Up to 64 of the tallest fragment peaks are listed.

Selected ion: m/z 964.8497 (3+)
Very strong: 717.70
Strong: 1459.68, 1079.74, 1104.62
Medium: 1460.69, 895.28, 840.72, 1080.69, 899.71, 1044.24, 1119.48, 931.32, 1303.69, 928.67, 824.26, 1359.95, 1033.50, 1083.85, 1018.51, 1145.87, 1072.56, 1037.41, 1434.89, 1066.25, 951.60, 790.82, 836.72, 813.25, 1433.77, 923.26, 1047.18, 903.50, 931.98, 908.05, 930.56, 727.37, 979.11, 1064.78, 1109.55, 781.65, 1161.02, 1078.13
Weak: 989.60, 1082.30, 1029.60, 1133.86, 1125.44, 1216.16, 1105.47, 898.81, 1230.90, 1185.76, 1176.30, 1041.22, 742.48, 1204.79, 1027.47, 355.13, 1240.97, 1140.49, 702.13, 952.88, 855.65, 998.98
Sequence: [TMT6plex]-LAGTGLC[Carbamidomethyl]SDPEEPQEPAAIIVNLLR
Match probability: 0.90
Competing matches: none
Calculated monoisotopic mass: 2891.5265 Da
Error: +0.2 ppm
Explained intensity: 46%
Cleavages seen: 10 of 24
Protein: NLR family member X1 (NLRX1, Q86UT6)
Taxon: Homo sapiens
Neutral mass: 2891.527 Da
Stretches of unproven order: L1-T4, G5-L6, C7-S8, P10-E12, P13-E15, P16-A18, V21-L24
Interpreted peaks:
y(13) 2+: 717.70
b(12): 1459.68
y(10): 1079.74
b(9): 1104.62
b(12) isotope: 1460.69
y(16) 2+: 895.28
y(7): 840.72
y(10) isotope: 1080.69
b(24) 2+: 1359.95
b(19) 2+: 1083.85
y(13) isotope: 1434.89
y(13): 1433.77
y(6): 727.37
y(21) 2+: 1161.02
b(8): 989.60
b(9) isotope: 1105.47
b(6): 742.48
b(18) 2+: 1027.47
b(20) 2+: 1140.49
y(17) 2+: 952.88

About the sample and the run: The sample was sourced from Homo sapiens. Experimental condition: fraction: 17. Enzyme used for proteolysis: trypsin. Acquisition details: instrument Orbitrap Fusion Lumos, fragmentation CID. Low-resolution MS/MS; allow 0.5 m/z on fragment masses.